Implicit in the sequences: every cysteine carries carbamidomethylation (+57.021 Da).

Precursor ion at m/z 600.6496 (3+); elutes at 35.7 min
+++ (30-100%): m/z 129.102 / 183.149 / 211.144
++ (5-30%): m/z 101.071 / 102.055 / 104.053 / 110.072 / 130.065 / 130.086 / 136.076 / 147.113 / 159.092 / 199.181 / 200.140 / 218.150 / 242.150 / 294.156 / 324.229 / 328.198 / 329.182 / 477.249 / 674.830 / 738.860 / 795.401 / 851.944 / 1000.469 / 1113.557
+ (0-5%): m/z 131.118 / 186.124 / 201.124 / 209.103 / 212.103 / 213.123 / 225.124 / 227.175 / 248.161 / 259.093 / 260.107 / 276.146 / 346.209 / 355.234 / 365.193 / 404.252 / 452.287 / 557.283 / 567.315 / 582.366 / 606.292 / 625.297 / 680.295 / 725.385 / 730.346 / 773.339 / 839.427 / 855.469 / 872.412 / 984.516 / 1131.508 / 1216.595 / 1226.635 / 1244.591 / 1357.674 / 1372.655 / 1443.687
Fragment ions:
* 147.113 = y1
* 218.150 = y2
* 346.209 = y3
* 477.249 = y4
* 606.292 = y5
* 625.297 = y10++
* 674.830 = y11++
* 738.860 = y12++
* 795.401 = y13++
* 851.944 = y14++
* 211.144 = b2
* 324.229 = b3
* 452.287 = b4
* 129.102 = y1-H2O
* 130.086 = y1-NH3
* 200.140 = y2-H2O
* 201.124 = y2-NH3
* 328.198 = y3-H2O
* 329.182 = y3-NH3
* 1131.508 = y9-NH3
* 730.346 = y12-NH3++
* 183.149 = a2
* 199.181 = internal-LL-CO
* 227.175 = internal-LL
* 242.150 = internal-LQ
* 259.093 = internal-EE
* 260.107 = internal-MQ
* 355.234 = internal-LLQ
* 101.071 = Imm-Q
* 102.055 = Imm-E
* 104.053 = Imm-M
Sequences that fit: {"PLLQVTRQEEEMQAK": 0.99}
Mods: none; Monoisotopic mass: 1798.9247 Da; Cleavages seen: 10 of 14; Organism: Mus musculus

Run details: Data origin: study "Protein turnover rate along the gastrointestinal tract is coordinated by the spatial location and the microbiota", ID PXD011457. Sample species: Mus musculus. Experimental condition: treatment: germ-free. Digested with trypsin. Dissociation method: HCD.